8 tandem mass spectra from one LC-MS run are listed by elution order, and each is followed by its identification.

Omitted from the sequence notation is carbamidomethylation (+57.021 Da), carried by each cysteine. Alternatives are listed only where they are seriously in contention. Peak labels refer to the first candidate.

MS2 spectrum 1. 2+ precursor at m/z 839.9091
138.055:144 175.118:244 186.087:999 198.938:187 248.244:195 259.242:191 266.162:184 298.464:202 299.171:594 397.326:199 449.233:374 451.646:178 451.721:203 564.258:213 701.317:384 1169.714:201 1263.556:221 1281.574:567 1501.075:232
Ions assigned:
* 186.087 = b2
* 299.171 = b3
* 1281.574 = y11
* 701.317 = y6
* 449.233 = y4
* 1263.556 = y11-H2O
* 564.258 = y5
Possible identities:
- ANIVDQSHLHDSSQK, probability 90%
Modified residues: none
Observed mass: 1677.804 Da
Stretches of unproven order: A1-N2, D5-L9, S12-K15

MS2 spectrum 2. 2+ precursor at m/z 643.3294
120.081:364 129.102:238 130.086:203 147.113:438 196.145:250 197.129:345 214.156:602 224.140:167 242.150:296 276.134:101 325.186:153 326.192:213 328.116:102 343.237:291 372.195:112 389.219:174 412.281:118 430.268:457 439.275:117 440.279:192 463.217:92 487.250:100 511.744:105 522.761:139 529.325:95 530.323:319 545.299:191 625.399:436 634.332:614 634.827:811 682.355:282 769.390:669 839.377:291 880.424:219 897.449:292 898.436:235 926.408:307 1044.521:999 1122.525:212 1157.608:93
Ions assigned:
* 1044.521 = y9
* 634.827 = precursor-NH3^2
* 769.390 = y7
* 634.332 = precursor-H2O^2
* 214.156 = a2
* 430.268 = y4
* 147.113 = y1
* 120.081 = imm F
* 197.129 = int. PV
* 926.408 = b8-NH3
* 242.150 = b2
* 897.449 = y8
* 839.377 = b7-NH3
* 343.237 = y3
* 682.355 = y6
* 129.102 = y1-H2O
* 880.424 = y8-NH3
* 1122.525 = b10-NH3
* 130.086 = y1-NH3
* 545.299 = y5
* 389.219 = b3
* 224.140 = b2-H2O
* 522.761 = y9^2
* 372.195 = b3-NH3
* 511.744 = b9-H2O^2
* 276.134 = int. FQ
* 1157.608 = y10
* 463.217 = b8-H2O^2
Possible identities:
- QLFQSHDSPVK, probability 99%
Modified residues: none
Observed mass: 1284.644 Da
Stretches of unproven order: P9-V10

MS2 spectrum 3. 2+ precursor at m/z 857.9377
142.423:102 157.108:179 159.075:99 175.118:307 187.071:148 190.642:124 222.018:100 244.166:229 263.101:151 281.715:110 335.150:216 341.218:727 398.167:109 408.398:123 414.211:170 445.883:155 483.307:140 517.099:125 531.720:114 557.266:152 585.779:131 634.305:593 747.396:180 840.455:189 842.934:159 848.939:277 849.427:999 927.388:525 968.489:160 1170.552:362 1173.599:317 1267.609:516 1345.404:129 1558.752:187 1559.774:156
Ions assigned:
* 849.427 = precursor-NH3^2
* 1173.599 = y11
* 175.118 = y1
* 848.939 = precursor-H2O^2
* 1558.752 = y14
* 747.396 = y7
* 157.108 = y1-H2O
* 414.211 = b3
* 968.489 = b8
Possible identities:
- RQEQPSIESTSPISR, probability 90%
Modified residues: none
Observed mass: 1713.861 Da
Stretches of unproven order: Q2-E3, P5-E8, S9-S14

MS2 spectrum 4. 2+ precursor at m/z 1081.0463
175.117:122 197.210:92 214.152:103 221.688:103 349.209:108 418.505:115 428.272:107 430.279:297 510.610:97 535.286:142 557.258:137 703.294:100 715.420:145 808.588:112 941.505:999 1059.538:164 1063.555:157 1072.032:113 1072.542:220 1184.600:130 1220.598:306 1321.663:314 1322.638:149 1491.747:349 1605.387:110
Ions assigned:
* 941.505 = y9
* 1491.747 = y14
* 1321.663 = y12
* 1220.598 = b12
* 430.279 = y4
* 1072.542 = precursor-NH3^2
* 715.420 = y7
* 557.258 = b6
* 1184.600 = y11
* 175.117 = y1
* 1072.032 = precursor-H2O^2
Possible identities:
- TPEASAIGLHQDPELGDAALR, probability 90%
Modified residues: none
Observed mass: 2160.078 Da
Stretches of unproven order: T1-A6, G8-L9, Q11-D12, P13-E14, L15-D17, A18-L20

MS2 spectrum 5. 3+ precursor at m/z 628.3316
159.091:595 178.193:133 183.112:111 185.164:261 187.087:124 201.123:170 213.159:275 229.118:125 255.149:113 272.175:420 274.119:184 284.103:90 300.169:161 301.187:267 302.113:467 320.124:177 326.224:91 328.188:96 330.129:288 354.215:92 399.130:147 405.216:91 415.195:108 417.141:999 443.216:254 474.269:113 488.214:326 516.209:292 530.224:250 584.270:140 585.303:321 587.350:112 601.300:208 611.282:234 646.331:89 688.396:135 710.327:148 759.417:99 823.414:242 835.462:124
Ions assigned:
* 201.123 = a2
* 688.396 = y6
* 229.118 = b2
* 835.462 = y7
* 474.269 = y4
* 587.350 = y5
Possible identities:
- VEIMHTHSLFTLLGER, probability 90%
Modified residues: none
Observed mass: 1881.973 Da
Stretches of unproven order: V1-E2, I3-L9, L13-R16

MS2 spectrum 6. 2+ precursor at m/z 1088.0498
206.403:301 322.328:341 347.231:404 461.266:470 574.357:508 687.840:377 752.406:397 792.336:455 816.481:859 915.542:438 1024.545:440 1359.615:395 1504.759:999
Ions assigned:
* 1504.759 = y13
* 816.481 = y7
* 574.357 = y5
* 461.266 = y4
* 915.542 = y8
* 347.231 = y3
* 1359.615 = b12
Possible identities:
- GKEENISCDNLVLEINSLK, probability 90%
Modified residues: only the fixed ones
Observed mass: 2174.085 Da
Stretches of unproven order: G1-I6, S7-L11, L13-E14, S17-K19

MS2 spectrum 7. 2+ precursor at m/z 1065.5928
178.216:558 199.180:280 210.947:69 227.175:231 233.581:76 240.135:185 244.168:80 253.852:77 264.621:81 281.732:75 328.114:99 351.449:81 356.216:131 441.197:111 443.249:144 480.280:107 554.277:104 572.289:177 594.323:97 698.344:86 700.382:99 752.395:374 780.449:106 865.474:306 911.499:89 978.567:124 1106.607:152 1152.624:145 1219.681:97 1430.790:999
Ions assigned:
* 1430.790 = y13
* 752.395 = y7
* 865.474 = y8
* 199.180 = a2
* 227.175 = b2
* 572.289 = b5
* 1106.607 = y10
* 1152.624 = b10
* 443.249 = b4
* 356.216 = b3
* 978.567 = y9
* 480.280 = y4
* 554.277 = b5-H2O
* 700.382 = b6
* 594.323 = y5
Possible identities:
- LLESEKPNLQILGTNSFVK, probability 99%
Modified residues: none
Observed mass: 2129.171 Da
Stretches of unproven order: P7-L9, G13-T14, S16-K19

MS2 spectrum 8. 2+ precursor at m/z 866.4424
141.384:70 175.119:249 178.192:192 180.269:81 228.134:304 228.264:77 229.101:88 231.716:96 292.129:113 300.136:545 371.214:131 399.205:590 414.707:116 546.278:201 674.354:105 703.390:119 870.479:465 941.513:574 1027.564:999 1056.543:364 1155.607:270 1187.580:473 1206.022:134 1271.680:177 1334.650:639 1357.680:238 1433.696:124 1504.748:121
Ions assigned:
* 1027.564 = y8
* 228.134 = b2
* 175.119 = y1
* 1357.680 = y11
* 1504.748 = y12
* 703.390 = y5
Possible identities:
- LNFSDQPNLTQWIR, probability 90%
Modified residues: none
Observed mass: 1730.870 Da
Stretches of unproven order: L1-N2, S4-Q6, P7-L9, T10-I13

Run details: Species sampled: Homo sapiens. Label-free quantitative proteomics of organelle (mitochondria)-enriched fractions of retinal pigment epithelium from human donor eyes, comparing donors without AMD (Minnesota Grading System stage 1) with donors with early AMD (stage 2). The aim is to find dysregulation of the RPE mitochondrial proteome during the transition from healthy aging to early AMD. Sample details: material: retinal pigment epithelium, organelle-enriched fraction; clinical group: early AMD (Minnesota Grading System stage 2). The protein sample was treated with trypsin for digestion. The instrument used was Orbitrap Fusion Lumos.